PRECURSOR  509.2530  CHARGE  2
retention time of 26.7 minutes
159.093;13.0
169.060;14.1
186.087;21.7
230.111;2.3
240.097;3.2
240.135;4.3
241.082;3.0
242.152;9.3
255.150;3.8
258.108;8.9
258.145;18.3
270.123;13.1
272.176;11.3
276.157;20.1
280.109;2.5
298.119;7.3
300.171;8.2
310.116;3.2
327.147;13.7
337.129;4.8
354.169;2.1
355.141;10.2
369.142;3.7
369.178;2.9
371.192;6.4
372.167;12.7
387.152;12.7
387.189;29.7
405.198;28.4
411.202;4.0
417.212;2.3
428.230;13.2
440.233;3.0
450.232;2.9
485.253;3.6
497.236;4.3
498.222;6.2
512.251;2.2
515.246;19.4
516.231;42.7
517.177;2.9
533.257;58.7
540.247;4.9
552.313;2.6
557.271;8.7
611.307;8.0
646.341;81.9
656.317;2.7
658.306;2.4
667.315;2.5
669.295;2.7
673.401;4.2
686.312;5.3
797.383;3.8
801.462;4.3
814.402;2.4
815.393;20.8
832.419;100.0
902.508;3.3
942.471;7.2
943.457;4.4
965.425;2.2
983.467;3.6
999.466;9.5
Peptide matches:
#1 GQWLQEEK (99%)
Formula: C45H68N12O15
Error: -1.2 ppm
From protein: Carbamoyl-phosphate synthase [ammonia], mitochondrial (Cps1, P07756)
Protein positions: 150-157
Observed mass: 1016.491 Da
Order not shown by the fragments: G1-Q2, E7-K8
Marked peaks:
immonium W 159.093
b2-17 169.060
b2 186.087
internal QE-28 230.111
internal QE-18 240.097
internal LQ 242.152
internal QE 258.108
y2-18 258.145
internal WL-28 272.176
y2 276.157
internal WL 300.171
b3-17 355.141
internal QEE-18 369.142
internal LQE 371.192
b3 372.167
internal QEE 387.152
y3-18 387.189
y3 405.198
internal QWL 428.230
b4 485.253
y4-18 515.246
y4-17 516.231
y4 533.257
internal WLQE 557.271
y5 646.341
y6-18 814.402
y6-17 815.393
y6 832.419
y7-18 942.471
y7-17 943.457

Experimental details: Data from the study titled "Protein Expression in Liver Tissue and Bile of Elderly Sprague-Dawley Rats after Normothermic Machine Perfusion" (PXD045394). The specimen is from Rattus norvegicus. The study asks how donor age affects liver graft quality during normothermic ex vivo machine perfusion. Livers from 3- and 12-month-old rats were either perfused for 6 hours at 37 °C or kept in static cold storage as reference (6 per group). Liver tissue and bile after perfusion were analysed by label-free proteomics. Protein digestion was performed with trypsin. The mass spectrometer was impact II.